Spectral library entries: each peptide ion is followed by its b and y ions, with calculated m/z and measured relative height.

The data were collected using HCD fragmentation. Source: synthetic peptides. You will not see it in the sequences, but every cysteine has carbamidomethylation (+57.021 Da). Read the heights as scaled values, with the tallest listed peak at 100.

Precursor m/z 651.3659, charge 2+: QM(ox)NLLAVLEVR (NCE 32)
175.119 13 y1
274.187 38 y2
276.101 13 b2
390.144 5 b3
403.230 12 y3
503.228 6 b4
516.314 29 y4
587.337 1 y10(2+)
615.382 37 y5
686.420 100 y6
786.418 1 b7
799.504 77 y7
899.502 1 b8
912.588 12 y8
1026.631 33 y9
1028.544 1 b9
1173.666 1 y10

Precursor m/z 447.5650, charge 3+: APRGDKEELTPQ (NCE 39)
147.076 100 y1
169.097 14 b2
244.129 97 y2
313.174 10 b6(2+)
325.198 11 b3
345.177 2 y3
377.696 29 b7(2+)
382.220 3 b4
442.217 38 b8(2+)
497.247 84 b5
498.759 9 b9(2+)
549.283 7 b10(2+)
625.342 27 b6
754.384 18 b7
883.427 16 b8

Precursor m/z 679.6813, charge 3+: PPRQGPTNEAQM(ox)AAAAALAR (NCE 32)
175.119 30 y1
359.240 6 y3
424.722 22 b8(2+)
430.277 21 y4
489.244 53 b9(2+)
501.314 39 y5
524.762 59 b10(2+)
572.352 81 y6
588.791 69 b11(2+)
643.389 100 y7
662.309 35 b12(2+)
697.828 14 b13(2+)
714.426 98 y8
733.346 7 b14(2+)
804.383 16 b16(2+)
848.437 13 b8
861.461 44 y9
970.492 15 y19(2+)
977.480 24 b9
989.520 22 y10
1048.517 25 b10
1060.557 25 y11
1176.576 7 b11

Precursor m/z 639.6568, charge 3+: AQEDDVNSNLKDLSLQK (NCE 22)
147.113 1 y1
200.103 27 b2
275.171 1 y2
329.146 4 b3
444.173 1 b4
475.287 1 y4
529.814 1 y9(2+)
559.199 1 b5
573.330 1 y10(2+)
588.372 1 y5
630.351 7 y11(2+)
658.268 1 b6
665.299 1 b12(2+)
679.886 4 y12(2+)
703.398 1 y6
737.399 5 y13(2+)
794.912 22 y14(2+)
859.434 100 y15(2+)
885.929 1 b16(2+)
923.463 1 y16(2+)

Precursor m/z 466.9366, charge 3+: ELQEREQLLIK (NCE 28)
147.113 24 y1
187.144 1 y3(2+)
243.134 3 b2
243.686 1 y4(2+)
260.197 19 y2
373.281 14 y3
450.287 42 y7(2+)
457.222 1 b7(2+)
486.365 13 y4
514.809 96 y8(2+)
578.838 100 y9(2+)
614.424 5 y5
635.380 10 y10(2+)
656.336 4 b5
743.466 3 y6

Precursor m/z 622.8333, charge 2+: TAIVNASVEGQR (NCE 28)
173.092 37 b2
175.119 7 y1
286.176 68 b3
360.199 13 y3
385.245 15 b4
480.249 3 y9(2+)
489.242 19 y4
499.287 2 b5
536.791 7 y10(2+)
588.310 15 y5
675.342 55 y6
746.379 40 y7
860.422 100 y8
942.489 4 b10
959.490 73 y9
1072.575 17 y10

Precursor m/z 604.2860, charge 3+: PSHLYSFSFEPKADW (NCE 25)
185.092 1 b2
205.097 19 y1
299.653 2 b5(2+)
308.658 13 y5(2+)
320.124 4 y2
322.151 6 b3
343.169 6 b6(2+)
391.161 1 y3
416.703 5 b7(2+)
435.235 9 b4
446.714 8 y7(2+)
460.219 15 b8(2+)
490.230 3 y8(2+)
519.256 4 y4
533.753 5 b9(2+)
563.764 1 y9(2+)
598.275 31 b10(2+)
616.309 100 y5
685.330 14 b6
745.352 23 y6
745.354 23 y12(2+)
746.367 9 b13(2+)
803.880 19 b14(2+)
832.399 13 b7
857.399 1 y14(2+)
892.420 18 y7
919.431 20 b8
979.452 13 y8
1066.499 6 b9
1195.542 4 b10
1213.552 1 y10

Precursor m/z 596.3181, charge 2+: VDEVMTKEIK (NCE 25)
147.113 56 y1
215.103 49 b2
260.197 57 y2
344.145 84 b3
424.749 16 y7(2+)
443.214 24 b4
489.270 83 y8(2+)
517.334 13 y4
546.784 100 y9(2+)
618.382 32 y5
749.423 90 y6
848.491 56 y7
932.439 47 b8
977.534 43 y8
1045.523 16 b9
1092.561 38 y9

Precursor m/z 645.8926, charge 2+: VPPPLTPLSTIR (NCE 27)
175.119 1 y1
197.128 29 b2
294.181 4 b3
343.713 1 y6(2+)
389.251 1 y3
391.234 1 b4
394.237 1 y7(2+)
499.306 6 y9(2+)
504.318 1 b5
547.832 76 y10(2+)
589.367 1 y5
596.358 100 y11(2+)
605.366 1 b6
686.420 5 y6
787.467 3 y7
900.551 1 y8
997.604 14 y9
1094.657 63 y10
1191.710 1 y11

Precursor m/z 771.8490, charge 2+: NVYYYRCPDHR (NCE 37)
175.119 36 y1
214.119 16 b2
312.178 100 y2
377.182 13 b3
427.205 1 y3
524.258 3 y4
540.245 2 b4
684.288 3 y5
859.410 6 b6
1019.440 3 b7
1231.520 49 b9
1368.579 3 b10

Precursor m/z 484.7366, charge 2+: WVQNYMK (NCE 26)
147.113 47 y1
278.153 6 y2
286.155 25 b2
441.217 7 y3
555.260 18 y4
683.318 100 y5
691.320 6 b5
782.387 70 y6

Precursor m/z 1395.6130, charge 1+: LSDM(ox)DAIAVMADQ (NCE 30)
147.076 12 y1
262.103 28 y2
463.186 17 b4
464.181 13 y4
578.213 36 b5
649.250 100 b6
762.334 45 b7
833.371 42 b8
932.439 31 b9